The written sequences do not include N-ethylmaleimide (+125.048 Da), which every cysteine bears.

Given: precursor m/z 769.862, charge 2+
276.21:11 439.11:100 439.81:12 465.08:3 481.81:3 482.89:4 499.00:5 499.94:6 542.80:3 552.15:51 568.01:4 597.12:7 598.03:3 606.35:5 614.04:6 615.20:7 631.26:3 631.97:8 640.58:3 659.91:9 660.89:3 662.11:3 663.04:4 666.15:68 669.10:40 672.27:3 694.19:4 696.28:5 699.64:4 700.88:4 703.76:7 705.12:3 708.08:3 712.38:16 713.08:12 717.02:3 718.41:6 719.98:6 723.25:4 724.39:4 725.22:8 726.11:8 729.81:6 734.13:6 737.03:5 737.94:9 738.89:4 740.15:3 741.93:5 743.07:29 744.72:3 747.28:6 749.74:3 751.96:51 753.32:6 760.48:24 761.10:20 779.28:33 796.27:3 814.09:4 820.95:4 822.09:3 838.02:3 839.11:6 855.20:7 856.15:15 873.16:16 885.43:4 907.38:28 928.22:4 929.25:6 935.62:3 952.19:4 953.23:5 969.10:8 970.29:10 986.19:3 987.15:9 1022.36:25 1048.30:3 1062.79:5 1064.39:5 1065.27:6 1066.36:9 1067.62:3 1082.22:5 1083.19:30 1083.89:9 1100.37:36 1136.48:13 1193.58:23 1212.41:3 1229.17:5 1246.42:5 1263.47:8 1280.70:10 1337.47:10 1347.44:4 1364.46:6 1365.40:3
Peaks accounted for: 276.21 (y2 +TR), 439.11 (y3 +Y), 552.15 (y4 +I), 666.15 (y5 +N), 779.28 (y6 +L), 907.38 (y7 +Q), 1022.36 (y8 +D), 1136.48 (y9 +N), 1193.58 (y10 +G), 1280.70 (y11 +S), 1337.47 (y12 +G), 669.10 (y12^2), 713.08 (y13^2 +S), 873.16 (b9), 987.15 (b10 +N), 1100.37 (b11 +I), 1263.47 (b12 +Y), 1364.46 (b13 +T), 499.00 (b6-H2O), 499.94 (b6-NH3), 614.04 (b7-H2O), 743.07 (b8-NH3), 855.20 (b9-H2O), 856.15 (b9-NH3), 970.29 (b10-NH3), 1246.42 (b12-NH3), 1347.44 (b13-NH3), 1365.40 (b13 M+1)
Candidates:
1. NSGSGNDQLNIYTR (confidence 99%)
Modified residues: none
Chemical formula: C62H99N21O25
Theoretical neutral mass: 1537.7121 Da
Explained intensity: 56%
Backbone bonds with an ion: 13 of 13
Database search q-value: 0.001
Organism: Mus musculus
Stretches of unproven order: none

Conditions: Proteolysis was carried out with trypsin. The spectra come from Orbitrap Fusion Lumos, and fragmentation was by CID. Expect fragment mass errors of up to 0.5 m/z.